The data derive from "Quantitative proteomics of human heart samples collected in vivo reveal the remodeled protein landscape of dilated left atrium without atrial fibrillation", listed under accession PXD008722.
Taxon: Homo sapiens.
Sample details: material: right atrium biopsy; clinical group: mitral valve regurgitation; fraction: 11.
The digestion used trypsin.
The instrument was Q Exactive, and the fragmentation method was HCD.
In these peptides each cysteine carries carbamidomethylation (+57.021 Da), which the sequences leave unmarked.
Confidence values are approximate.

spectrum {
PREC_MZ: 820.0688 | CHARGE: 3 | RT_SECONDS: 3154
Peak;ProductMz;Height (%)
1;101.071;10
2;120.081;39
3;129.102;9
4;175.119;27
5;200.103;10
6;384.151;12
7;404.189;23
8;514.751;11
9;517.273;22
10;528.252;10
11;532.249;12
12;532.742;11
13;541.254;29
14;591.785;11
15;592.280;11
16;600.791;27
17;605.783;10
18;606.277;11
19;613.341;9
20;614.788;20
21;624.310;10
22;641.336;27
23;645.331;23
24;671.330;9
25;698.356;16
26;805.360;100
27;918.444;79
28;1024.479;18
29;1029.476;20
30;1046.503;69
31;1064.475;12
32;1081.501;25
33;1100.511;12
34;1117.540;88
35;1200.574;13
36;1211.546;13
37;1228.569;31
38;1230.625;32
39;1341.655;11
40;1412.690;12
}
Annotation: y1 +R (175.12); y3 +ND (404.19); y4 +L (517.27); y5 +Q (645.33); y6 +C (805.36); y7 +L (918.44); y8 +Q (1046.50); y9 +A (1117.54); y10 +L (1230.63); b4 (528.25); b5 +I (641.34); b6 +G (698.36); b9 +PND (1024.48); b10 +G (1081.50); b10++ (541.25); b11 +F (1228.57); b11++ (614.79); b12 +L (1341.66); b12++ (671.33); b13 +A (1412.69); y8-NH3 (1029.48); y8-H2O++ (514.75); y9-NH3 (1100.51); b5-NH3 (624.31); b10-NH3 (1064.48); b10-H2O++ (532.25); b10-NH3++ (532.74); b11-NH3 (1211.55); b11-H2O++ (605.78); b11-NH3++ (606.28); a1 (101.07); a5 (613.34); a11 (1200.57); int AQ (200.10); int GPND (384.15); immonium F (120.08)
Likeliest peptide: QNREIGPNDGFLAQLCQLNDR (99%)
Formula: C102H164N34O35S; Error: +1.1 ppm; Bond coverage: 14 of 20; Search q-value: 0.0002; Stretches of unproven order: Q1-E4, P7-D9, N19-D20